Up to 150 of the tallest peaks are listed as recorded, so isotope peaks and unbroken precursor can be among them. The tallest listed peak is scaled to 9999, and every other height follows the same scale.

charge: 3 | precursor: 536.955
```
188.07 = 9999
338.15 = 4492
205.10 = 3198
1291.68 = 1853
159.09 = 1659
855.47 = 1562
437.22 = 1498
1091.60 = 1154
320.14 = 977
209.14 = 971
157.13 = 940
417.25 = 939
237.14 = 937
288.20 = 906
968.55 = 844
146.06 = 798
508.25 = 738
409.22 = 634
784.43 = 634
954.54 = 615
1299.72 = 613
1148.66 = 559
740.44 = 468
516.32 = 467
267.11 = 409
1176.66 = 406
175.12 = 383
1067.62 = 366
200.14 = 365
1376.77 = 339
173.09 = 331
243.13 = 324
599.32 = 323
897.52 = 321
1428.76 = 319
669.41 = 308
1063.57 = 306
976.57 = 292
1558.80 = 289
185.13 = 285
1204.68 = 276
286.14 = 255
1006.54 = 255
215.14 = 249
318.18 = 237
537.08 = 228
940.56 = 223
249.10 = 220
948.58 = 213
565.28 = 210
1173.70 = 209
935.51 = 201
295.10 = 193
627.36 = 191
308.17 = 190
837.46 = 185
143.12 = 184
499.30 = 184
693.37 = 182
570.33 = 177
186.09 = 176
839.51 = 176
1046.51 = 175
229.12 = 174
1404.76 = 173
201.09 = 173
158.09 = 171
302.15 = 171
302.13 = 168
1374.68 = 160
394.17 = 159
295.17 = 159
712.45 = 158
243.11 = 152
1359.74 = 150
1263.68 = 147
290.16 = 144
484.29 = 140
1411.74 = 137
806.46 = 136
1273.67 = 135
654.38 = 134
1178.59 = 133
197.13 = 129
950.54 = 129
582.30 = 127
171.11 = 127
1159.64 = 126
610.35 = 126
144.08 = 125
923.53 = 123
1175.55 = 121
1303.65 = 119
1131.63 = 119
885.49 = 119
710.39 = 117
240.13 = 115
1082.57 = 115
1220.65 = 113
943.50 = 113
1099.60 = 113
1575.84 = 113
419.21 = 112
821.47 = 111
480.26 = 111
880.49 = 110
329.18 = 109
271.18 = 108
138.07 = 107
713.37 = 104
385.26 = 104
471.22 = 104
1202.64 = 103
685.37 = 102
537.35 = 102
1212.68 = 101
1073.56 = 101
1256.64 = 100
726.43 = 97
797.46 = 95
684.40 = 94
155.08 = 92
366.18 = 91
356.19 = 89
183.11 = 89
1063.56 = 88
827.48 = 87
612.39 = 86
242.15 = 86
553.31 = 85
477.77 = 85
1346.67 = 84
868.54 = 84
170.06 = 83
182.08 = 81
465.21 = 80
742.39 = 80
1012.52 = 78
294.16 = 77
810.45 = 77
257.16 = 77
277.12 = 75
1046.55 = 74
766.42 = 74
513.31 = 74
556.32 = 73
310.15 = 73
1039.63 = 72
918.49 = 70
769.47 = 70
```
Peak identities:
159.09  immonium W
173.09  a2
201.09  b2
205.10  y1
242.15  int AGI
243.11  int NAG
257.16  int AGK
286.14  int GID
308.17  int HVA
310.15  a3
318.18  y2
320.14  b3-H2O
338.15  b3
356.19  int NAGI
366.18  int EHV
385.26  int AGKK
409.22  a4
419.21  b4-H2O
437.22  b4
480.26  a5
508.25  b5
565.28  b6
627.36  y12-H2O^2+
693.37  b7
821.47  b8
918.49  b9-NH3
935.51  b9
1006.54  b10
1046.55  b11-NH3
1063.57  b11
1148.66  a12
1176.66  b12
1263.68  a13
1273.67  b13-H2O
1291.68  b13
1376.77  a14
1404.76  b14
Sequence: AEHVAGKKNAGIDIW (99%)
Modifications: none
Chemical formula: C72H113N21O21
Theoretical neutral mass: 1607.8420 Da
Intensity explained: 36%
Bond coverage: 13 of 14
Protein: T-complex protein 1 subunit theta (cct-8, Q9N358)
Protein positions: 469-483
Residues whose order the peaks leave open: A1-E2

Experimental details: Taxonomy: Caenorhabditis elegans. Sample conditions: strain: syp-4::ha(ie29); gfp::cosa-1(meIs8); genotype: HA-tagged SYP-4, GFP-tagged COSA-1; material: meiotic nuclei from germline; time: young adult (48 hours after L1); medium: peptone-enriched nematode growth medium with E. coli OP50; treatment: bait: anti-HA antibody (SYP-4::HA); extract: anti-HA immunoprecipitation, in-gel digestion. The protease here was chymotrypsin.